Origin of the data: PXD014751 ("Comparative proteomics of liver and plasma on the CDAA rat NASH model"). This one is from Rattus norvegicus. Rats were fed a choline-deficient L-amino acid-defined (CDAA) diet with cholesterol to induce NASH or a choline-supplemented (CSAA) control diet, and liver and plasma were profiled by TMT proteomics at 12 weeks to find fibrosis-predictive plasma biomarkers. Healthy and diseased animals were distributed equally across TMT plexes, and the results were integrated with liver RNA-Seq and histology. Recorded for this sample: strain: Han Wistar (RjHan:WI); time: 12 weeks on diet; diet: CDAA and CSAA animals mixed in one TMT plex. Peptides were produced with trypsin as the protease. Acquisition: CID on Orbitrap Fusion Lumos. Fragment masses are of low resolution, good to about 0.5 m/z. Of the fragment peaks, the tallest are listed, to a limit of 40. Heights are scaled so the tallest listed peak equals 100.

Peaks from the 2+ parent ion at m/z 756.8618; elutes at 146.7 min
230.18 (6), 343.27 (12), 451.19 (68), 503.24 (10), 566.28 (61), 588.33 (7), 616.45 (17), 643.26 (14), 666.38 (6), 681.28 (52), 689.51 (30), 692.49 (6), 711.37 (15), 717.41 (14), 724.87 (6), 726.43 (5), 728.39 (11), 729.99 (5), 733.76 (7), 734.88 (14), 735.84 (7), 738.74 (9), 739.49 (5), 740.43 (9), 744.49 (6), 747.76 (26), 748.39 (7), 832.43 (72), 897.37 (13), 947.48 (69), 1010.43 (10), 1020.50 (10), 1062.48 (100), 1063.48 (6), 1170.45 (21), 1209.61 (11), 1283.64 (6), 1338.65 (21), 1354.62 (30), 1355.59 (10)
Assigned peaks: b7 at 1062.48, b5 at 832.43, b6 at 947.48, y3 at 451.19, y4 at 566.28, y5 at 681.28, a4 at 689.51, parent-H2O++ at 747.76, y9 at 1170.45, b9 at 1338.65, b3 at 616.45, b4 at 717.41, y7 at 897.37, b1 at 343.27, b8 at 1209.61, b2 at 503.24, y8 at 1010.43, a3 at 588.33, b7 M+1 at 1063.48
Proposed peptides:
- (+229.16)-LC(+57.02)ITDDDFER (0.99)
Elemental formula: C61[13C]4H102N15[15N]O23S
Monoisotopic mass: 1511.7129 Da
Precursor mass error: -2.5 ppm
Cleavages seen: 9 of 9
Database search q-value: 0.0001
Precursor neutral mass: 1511.709 Da